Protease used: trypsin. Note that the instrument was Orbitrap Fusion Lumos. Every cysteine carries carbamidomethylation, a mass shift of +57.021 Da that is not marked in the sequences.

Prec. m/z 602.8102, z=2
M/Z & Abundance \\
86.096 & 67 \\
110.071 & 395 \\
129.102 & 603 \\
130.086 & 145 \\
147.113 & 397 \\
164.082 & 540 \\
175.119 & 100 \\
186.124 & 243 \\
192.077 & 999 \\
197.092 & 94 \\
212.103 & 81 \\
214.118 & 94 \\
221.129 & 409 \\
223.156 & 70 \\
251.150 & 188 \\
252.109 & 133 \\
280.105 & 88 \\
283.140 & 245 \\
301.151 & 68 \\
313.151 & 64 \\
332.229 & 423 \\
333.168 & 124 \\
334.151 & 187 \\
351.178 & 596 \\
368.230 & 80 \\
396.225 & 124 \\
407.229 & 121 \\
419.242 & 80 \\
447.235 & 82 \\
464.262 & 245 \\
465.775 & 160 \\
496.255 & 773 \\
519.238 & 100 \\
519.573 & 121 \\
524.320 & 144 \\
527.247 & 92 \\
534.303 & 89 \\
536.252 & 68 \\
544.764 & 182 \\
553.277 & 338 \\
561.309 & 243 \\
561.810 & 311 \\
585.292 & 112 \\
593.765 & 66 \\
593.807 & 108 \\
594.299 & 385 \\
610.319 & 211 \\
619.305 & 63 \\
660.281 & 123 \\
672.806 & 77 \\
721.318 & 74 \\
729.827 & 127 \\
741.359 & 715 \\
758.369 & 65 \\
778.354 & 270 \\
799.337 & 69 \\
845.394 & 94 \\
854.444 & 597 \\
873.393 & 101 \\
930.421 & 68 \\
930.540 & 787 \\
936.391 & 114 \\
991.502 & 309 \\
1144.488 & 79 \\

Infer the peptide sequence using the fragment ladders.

The precursor, m/z 602.8102 with charge state 2+, has neutral mass 1203.606 Da.

y series, C-terminal residue first, counted from water plus a proton (19.018):
y1 147.113: +128.095 = K
y3 332.229: +185.116 = a gap consistent with G + K
y5 610.319: +278.090 = a gap consistent with D + Y, or F + M, or M + M(+15.99)
y6 741.359: +131.040 = M
y7 854.444: +113.085 = L/I
y8 991.502: +137.058 = H
MH+ minus the last y ion: 213.11 = a gap consistent with G + R, or N + V

The b ions, taken from the N-terminus, build up from a proton (1.007):
b2 214.118: +213.111 = a gap consistent with G + R, or N + V
b3 351.178: +137.060 = H
b4 464.262: +113.084 = L/I
b6 758.369: +294.107 = a gap consistent with F + M(+15.99), or M + Y
b7 873.393: +115.024 = D
b8 930.421: +57.028 = G
Delta mass, final b ion to full peptide (MH+ minus water): 256.18 = tentatively K + K

From b 758.369, y 610.319 and the neutral mass: 163.07 = Y
From b 930.421, y 147.113 and the neutral mass: 128.09 = K

What the steps support is (213.111 Da)HLMYDGKK; they leave the rest open. L = Leu or Ile.

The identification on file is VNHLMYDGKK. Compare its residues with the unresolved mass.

213.111 Da is VN, whose residues add up to 213.111.
Peptide mass: 1203.607 Da (calculated).

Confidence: 99%
Identified fragments:
* 496.255 = y8++
* 741.359 = y6
* 129.102 = y1-H2O
* 854.444 = y7
* 351.178 = b3
* 332.229 = y3
* 147.113 = y1
* 110.071 = imm. H
* 594.299 = precursor-NH3++
* 553.277 = y9++
* 991.502 = y8
* 464.262 = b4
* 186.124 = a2
* 610.319 = y5
* 251.150 = internal-HL
* 334.151 = b3-NH3
* 544.764 = y9-NH3++
* 130.086 = y1-NH3
* 252.109 = internal-NH
* 333.168 = b3-H2O
* 593.807 = precursor-H2O++
* 873.393 = b7
* 845.394 = a7
* 197.092 = b2-NH3
* 214.118 = b2
* 447.235 = b4-NH3
* 223.156 = internal-HL-CO
* 301.151 = internal-DGK
* 930.421 = b8
* 86.096 = imm. L/I
* 758.369 = b6